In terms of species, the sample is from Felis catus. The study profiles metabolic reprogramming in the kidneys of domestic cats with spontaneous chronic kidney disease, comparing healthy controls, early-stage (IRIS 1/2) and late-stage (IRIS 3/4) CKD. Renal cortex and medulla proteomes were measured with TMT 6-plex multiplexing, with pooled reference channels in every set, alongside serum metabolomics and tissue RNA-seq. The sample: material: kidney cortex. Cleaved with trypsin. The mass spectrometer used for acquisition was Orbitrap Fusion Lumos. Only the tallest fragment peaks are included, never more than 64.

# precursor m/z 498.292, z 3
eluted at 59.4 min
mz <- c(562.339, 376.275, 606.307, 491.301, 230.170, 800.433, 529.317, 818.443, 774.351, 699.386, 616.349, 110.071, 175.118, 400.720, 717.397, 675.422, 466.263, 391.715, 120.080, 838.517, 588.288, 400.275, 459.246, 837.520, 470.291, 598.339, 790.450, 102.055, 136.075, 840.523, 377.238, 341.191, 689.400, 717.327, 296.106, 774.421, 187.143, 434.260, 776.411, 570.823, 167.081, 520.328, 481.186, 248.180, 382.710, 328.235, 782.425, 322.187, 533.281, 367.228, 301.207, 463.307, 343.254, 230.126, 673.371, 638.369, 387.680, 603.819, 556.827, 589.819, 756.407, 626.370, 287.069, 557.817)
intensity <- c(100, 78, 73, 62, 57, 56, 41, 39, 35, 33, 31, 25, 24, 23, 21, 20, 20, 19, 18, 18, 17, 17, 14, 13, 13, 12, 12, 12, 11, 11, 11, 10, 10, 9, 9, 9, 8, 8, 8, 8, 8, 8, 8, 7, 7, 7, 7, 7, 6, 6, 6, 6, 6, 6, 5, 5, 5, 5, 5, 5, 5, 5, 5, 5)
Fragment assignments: 102.055 is immonium E, 230.170 is intact tag, 322.187 is y7³⁺, 376.275 is y1, 400.275 is b2, 491.301 is y2, 529.317 is b3, 562.339 is y3, 598.339 is b4-H2O, 616.349 is b4, 675.422 is y4, 689.400 is a5, 699.386 is b5-H2O, 717.397 is b5, 790.450 is a6, 800.433 is b6-H2O, 818.443 is b6
Ranking: {"[TMT6plex]-GLESTTLADK[TMT6plex]": "99%"}
Mods: a TMT 6/10/11-plex tag on the N-terminus and a TMT 6/10/11-plex tag on K10 | Molecular formula: C59[13C]8H115N13[15N]2O22 | Share of listed intensity explained: 52% | From protein: Cysteine and glycine-rich protein 1 (CSRP1, A0ABI7W8H2) | Stretches of unproven order: G1-L2